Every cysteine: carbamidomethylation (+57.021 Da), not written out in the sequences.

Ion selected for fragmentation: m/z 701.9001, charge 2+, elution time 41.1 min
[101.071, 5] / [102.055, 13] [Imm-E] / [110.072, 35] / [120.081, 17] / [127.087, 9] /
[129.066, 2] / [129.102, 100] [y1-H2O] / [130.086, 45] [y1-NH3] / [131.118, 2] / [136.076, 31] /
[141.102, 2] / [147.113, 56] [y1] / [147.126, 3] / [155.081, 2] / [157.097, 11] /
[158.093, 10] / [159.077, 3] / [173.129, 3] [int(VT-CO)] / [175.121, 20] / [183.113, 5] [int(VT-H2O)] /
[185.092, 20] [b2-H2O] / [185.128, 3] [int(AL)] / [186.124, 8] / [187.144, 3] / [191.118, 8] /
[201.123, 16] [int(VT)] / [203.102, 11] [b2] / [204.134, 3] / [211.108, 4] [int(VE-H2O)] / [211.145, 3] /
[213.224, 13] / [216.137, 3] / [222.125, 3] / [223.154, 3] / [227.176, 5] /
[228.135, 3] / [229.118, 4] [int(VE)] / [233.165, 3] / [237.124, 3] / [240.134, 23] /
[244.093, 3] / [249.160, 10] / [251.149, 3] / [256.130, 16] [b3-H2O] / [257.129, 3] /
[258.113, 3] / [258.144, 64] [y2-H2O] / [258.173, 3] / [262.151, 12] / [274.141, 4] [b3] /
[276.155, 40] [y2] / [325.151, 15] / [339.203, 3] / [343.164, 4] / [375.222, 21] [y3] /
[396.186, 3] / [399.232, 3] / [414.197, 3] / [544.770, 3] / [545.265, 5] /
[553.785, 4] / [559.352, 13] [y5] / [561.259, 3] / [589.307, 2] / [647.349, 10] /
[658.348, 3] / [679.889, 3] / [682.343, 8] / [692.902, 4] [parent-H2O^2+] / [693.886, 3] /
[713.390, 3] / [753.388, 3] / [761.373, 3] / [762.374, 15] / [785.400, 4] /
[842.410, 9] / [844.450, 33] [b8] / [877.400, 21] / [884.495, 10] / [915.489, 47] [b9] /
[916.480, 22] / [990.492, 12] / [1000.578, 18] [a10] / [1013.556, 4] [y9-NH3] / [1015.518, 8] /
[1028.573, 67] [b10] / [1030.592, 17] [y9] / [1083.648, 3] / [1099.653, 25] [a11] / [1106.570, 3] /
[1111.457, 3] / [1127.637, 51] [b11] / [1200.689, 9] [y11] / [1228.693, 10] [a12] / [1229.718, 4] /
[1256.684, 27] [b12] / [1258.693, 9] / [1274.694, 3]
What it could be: {"TTAVTRVDALVEK": "99%"}
Mods: none; Backbone bonds with an ion: 8 of 12; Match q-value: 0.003; Source protein: Cytochrome c oxidase subunit 4 (DPMN_175870, A0A9D4E7E2); Termini: one end was not made by the enzyme; Residues the ladder does not order: T5-D8

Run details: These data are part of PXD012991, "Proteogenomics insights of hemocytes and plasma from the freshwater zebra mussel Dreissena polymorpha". The biological source of the sample is Dreissena polymorpha. Protease for the digest: trypsin. The mass spectrometer used for acquisition was Q Exactive.